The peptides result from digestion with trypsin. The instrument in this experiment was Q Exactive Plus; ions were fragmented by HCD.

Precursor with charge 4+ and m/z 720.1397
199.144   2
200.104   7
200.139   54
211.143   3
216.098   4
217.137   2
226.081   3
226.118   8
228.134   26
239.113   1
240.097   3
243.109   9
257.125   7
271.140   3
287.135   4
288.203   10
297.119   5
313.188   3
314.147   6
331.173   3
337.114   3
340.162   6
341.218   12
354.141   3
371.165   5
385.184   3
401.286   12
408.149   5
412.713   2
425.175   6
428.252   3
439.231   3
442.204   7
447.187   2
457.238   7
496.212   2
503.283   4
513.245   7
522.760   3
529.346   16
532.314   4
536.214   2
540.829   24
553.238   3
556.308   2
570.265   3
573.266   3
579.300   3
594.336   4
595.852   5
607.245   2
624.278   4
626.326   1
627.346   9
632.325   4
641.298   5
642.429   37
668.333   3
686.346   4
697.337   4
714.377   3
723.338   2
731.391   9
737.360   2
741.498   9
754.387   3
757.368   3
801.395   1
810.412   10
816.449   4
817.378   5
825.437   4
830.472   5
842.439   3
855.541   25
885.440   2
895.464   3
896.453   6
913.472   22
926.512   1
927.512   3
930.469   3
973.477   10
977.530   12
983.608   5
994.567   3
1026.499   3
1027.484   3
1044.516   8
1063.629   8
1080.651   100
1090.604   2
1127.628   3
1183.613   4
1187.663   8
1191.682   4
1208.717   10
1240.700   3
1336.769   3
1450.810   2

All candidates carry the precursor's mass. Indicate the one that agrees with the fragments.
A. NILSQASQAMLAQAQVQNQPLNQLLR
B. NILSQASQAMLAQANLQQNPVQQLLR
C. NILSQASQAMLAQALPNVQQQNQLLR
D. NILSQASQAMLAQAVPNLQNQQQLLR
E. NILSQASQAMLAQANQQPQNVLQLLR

Final answer: E, NILSQASQAMLAQANQQPQNVLQLLR.

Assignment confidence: very strong, 99%
Fragment ions:
int QA: 200.104
a2: 200.139
int SQ: 216.098
int QP: 226.118
b2: 228.134
int NQ: 243.109
int QQ: 257.125
int AQA: 271.140
int SQA: 287.135
y2: 288.203
int LAQ: 313.188
int QAN: 314.147
int PQN: 340.162
b3: 341.218
int NQQ: 371.165
int AQAN: 385.184
y3: 401.286
b4: 428.252
int PQNV: 439.231
int QANQ: 442.204
y4: 529.346
y9-NH3 2+: 532.314
y9 2+: 540.829
b5: 556.308
b6: 627.346
y5: 642.429
b7: 714.377
y6: 741.498
b8: 842.439
y7: 855.541
b9-H2O: 895.464
b9-NH3: 896.453
b9: 913.472
y8: 983.608
b10-H2O: 1026.499
b10-NH3: 1027.484
b10: 1044.516
y9-NH3: 1063.629
y9: 1080.651
y10-NH3: 1191.682
y10: 1208.717
y11: 1336.769
y12: 1450.810